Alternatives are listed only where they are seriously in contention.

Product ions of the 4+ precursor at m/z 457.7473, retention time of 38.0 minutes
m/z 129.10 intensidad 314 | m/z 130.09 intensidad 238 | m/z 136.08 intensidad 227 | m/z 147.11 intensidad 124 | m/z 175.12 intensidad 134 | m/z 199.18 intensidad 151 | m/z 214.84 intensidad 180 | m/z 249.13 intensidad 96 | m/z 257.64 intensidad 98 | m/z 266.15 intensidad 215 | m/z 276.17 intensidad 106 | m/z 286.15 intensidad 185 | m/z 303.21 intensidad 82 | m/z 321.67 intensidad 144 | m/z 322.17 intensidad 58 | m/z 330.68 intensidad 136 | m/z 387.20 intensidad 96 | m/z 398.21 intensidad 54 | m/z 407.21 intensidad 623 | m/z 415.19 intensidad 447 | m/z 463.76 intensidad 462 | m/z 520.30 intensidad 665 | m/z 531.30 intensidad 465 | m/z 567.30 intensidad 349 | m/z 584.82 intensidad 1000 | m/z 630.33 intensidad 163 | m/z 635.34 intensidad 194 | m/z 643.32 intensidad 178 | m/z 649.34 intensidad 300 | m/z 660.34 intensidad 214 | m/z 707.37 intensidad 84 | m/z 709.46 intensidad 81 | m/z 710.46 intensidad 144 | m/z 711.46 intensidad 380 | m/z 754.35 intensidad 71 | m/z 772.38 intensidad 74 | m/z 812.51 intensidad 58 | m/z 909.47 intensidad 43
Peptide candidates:
* REELERILEENNRK [firm]
Molecular formula: C75H130N26O27
Monoisotopic mass: 1826.9599 Da
Mass error: +0.1 ppm
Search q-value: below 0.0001
Protein match: Arginine and glutamate-rich protein 1 (Arglu1, Q3UL36)
Location: 196-209
Observed mass: 1826.960 Da
Assignments:
m/z 129.10 intensidad 314 (y1-H2O) | m/z 130.09 intensidad 238 (y1-NH3) | m/z 136.08 intensidad 227 (?) | m/z 147.11 intensidad 124 (y1) | m/z 175.12 intensidad 134 (?) | m/z 199.18 intensidad 151 (?) | m/z 214.84 intensidad 180 (?) | m/z 249.13 intensidad 96 (?) | m/z 257.64 intensidad 98 (y4-NH3^2) | m/z 266.15 intensidad 215 (y4^2) | m/z 276.17 intensidad 106 (?) | m/z 286.15 intensidad 185 (b2) | m/z 303.21 intensidad 82 (y2) | m/z 321.67 intensidad 144 (y5-H2O^2) | m/z 322.17 intensidad 58 (?) | m/z 330.68 intensidad 136 (y5^2) | m/z 387.20 intensidad 96 (a3) | m/z 398.21 intensidad 54 (b6-H2O^2) | m/z 407.21 intensidad 623 (b6^2) | m/z 415.19 intensidad 447 (b3) | m/z 463.76 intensidad 462 (b7^2) | m/z 520.30 intensidad 665 (b8^2) | m/z 531.30 intensidad 465 (y4) | m/z 567.30 intensidad 349 (?) | m/z 584.82 intensidad 1000 (b9^2) | m/z 630.33 intensidad 163 (?) | m/z 635.34 intensidad 194 (?) | m/z 643.32 intensidad 178 (y5-NH3) | m/z 649.34 intensidad 300 (b10^2) | m/z 660.34 intensidad 214 (y5) | m/z 707.37 intensidad 84 (?) | m/z 709.46 intensidad 81 (?) | m/z 710.46 intensidad 144 (?) | m/z 711.46 intensidad 380 (?) | m/z 754.35 intensidad 71 (?) | m/z 772.38 intensidad 74 (?) | m/z 812.51 intensidad 58 (?) | m/z 909.47 intensidad 43 (b7-NH3)

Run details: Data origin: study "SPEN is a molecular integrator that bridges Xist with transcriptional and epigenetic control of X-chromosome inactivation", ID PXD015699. Taxonomy: Mus musculus. Experimental condition: material: nuclear extract; extract: GFP-trap immunoprecipitate. Digestion: trypsin. The peptide ions were fragmented by HCD; the mass spectrometer was Q Exactive HF-X.